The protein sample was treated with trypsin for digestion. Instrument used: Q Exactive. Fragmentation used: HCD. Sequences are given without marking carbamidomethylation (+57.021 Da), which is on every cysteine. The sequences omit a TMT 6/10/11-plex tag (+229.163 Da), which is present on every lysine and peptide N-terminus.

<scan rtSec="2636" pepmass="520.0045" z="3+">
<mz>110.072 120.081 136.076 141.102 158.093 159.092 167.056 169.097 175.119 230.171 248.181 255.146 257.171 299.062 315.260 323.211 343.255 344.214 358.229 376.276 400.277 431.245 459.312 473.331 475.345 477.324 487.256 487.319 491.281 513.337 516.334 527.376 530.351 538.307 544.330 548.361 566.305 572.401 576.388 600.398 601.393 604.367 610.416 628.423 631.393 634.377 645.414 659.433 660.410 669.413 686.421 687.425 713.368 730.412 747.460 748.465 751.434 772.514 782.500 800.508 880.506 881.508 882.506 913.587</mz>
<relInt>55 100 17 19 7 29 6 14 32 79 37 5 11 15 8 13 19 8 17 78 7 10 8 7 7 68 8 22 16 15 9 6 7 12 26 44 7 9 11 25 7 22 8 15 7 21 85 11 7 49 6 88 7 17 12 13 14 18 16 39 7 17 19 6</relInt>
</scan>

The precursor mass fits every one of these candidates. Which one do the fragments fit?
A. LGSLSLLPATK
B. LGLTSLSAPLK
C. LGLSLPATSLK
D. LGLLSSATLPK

Answer: A
Looking at matched b and y ions, we get 11 for A, 3 for B, 6 for C and 5 for D.

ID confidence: 99%
Identified fragments: 376.276 y1; 477.324 y2; 548.361 y3; 645.414 y4; 323.211 y4²⁺; 343.255 b1; 400.277 b2; 600.398 b4; 687.425 b5; 800.508 b6; 913.587 b7; 530.351 y3-H2O; 669.413 b5-H2O; 782.500 b6-H2O; 315.260 a1; 459.312 a3; 572.401 a4; 659.433 a5; 772.514 a6; 230.171 tag ion